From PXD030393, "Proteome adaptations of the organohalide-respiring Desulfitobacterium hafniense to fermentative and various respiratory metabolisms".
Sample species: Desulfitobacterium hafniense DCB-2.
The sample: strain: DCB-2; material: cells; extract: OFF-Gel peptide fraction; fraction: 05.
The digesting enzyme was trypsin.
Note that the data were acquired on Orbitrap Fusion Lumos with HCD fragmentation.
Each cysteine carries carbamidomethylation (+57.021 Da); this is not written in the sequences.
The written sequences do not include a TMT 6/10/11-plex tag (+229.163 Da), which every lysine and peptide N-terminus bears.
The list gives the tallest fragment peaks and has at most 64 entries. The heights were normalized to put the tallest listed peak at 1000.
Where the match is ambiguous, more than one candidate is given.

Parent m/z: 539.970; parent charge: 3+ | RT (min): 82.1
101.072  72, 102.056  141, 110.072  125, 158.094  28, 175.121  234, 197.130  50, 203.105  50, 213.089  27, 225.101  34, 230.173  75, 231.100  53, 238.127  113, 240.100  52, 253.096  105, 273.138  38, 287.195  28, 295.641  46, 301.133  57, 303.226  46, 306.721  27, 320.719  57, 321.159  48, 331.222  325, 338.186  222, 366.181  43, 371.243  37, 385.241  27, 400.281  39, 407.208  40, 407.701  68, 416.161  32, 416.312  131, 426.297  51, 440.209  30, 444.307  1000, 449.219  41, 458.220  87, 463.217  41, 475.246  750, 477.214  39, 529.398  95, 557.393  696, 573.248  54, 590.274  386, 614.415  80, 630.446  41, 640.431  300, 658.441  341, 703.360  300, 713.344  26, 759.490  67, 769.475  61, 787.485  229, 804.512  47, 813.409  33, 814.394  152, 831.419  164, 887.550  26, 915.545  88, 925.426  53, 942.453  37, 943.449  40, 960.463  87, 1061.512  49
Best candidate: TLLTEQLDHYR
Match confidence: 0.99
Runners-up: nothing close
Modifications: only the fixed ones | Formula: C69[13C]4H117N18[15N]O22 | Matched intensity: 92% | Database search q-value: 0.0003 | Organism: Desulfitobacterium hafniense | Measured neutral mass: 1616.888 Da
Fragment ions:
444.307  b2
475.246  y3
557.393  b3
590.274  y4
658.441  b4
331.222  b1
640.431  b4-H2O
703.360  y5
175.121  y1
787.485  b5
338.186  y2
831.419  y6
814.394  y6-NH3
102.056  immonium E
416.312  a2
110.072  immonium H
238.127  y3^2
253.096  DH internal
529.398  a3
915.545  b6
960.463  y7
458.220  y3-NH3
230.173  cleaved tag
101.072  immonium Q
407.701  y6-NH3^2
759.490  a5
769.475  b5-H2O
301.133  HY internal
573.248  y4-NH3
231.100  TE internal
426.297  b2-H2O
203.105  TE-CO internal
1061.512  y8
321.159  y2-NH3
303.226  a1
295.641  y4^2
366.181  LDH internal
630.446  a4
943.449  y7-H2O M+1
407.208  y6-H2O^2
273.138  HY-CO internal
942.453  y7-H2O
225.101  DH-CO internal
813.409  y6-H2O
416.161  DHY internal
158.094  y1-NH3
213.089  TE-H2O internal
887.550  a6